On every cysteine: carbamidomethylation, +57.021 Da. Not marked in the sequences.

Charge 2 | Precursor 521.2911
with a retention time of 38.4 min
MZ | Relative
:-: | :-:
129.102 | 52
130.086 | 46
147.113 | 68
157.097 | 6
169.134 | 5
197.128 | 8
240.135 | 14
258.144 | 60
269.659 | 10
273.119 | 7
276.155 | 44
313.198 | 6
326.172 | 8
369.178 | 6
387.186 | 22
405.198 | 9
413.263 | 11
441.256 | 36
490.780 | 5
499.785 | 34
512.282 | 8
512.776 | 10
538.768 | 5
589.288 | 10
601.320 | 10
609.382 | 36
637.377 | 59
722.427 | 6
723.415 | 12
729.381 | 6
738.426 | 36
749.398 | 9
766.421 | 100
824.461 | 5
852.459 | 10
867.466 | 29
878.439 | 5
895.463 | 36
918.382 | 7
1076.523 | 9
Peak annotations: 147.11 = y1; 276.16 = y2; 405.20 = y3; 601.32 = y5; 729.38 = y7; 157.10 = b1; 313.20 = b2; 441.26 = b4; 269.66 = b5++; 637.38 = b6; 766.42 = b7; 895.46 = b8; 130.09 = y1-NH3; 258.14 = y2-H2O; 387.19 = y3-H2O; 867.47 = y8-H2O; 749.40 = b7-NH3; 878.44 = b8-NH3; 129.10 = a1; 413.26 = a4; 609.38 = a6; 738.43 = a7; 512.28 = precursor-H2O++; 512.78 = precursor-NH3++; 169.13 = int(PV-CO); 197.13 = int(PV); 326.17 = int(PVE)
Likeliest peptide: [+43.0058]-LRGAPVEEK
Assignment confidence: strong, 90%
Next best: n/a
Mods: carbamylation on the N-terminus
Cleavages seen: 7 of 8
Source protein: RE1-silencing transcription factor-like isoform X4 (LOC113493546, A0A7E5VGK3)
Neutral mass: 1040.568 Da

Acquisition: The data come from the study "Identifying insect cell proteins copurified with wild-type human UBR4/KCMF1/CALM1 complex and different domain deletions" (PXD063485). Sample source (organism): Trichoplusia ni. Sample conditions: strain: High Five cells; material: purified recombinant human UBR4/KCMF1/CALM1 complex with copurified insect proteins; extract: HisTrap affinity and size-exclusion purification. The enzyme used for digestion was trypsin. Spectra from Orbitrap Exploris 480, fragmentation method HCD.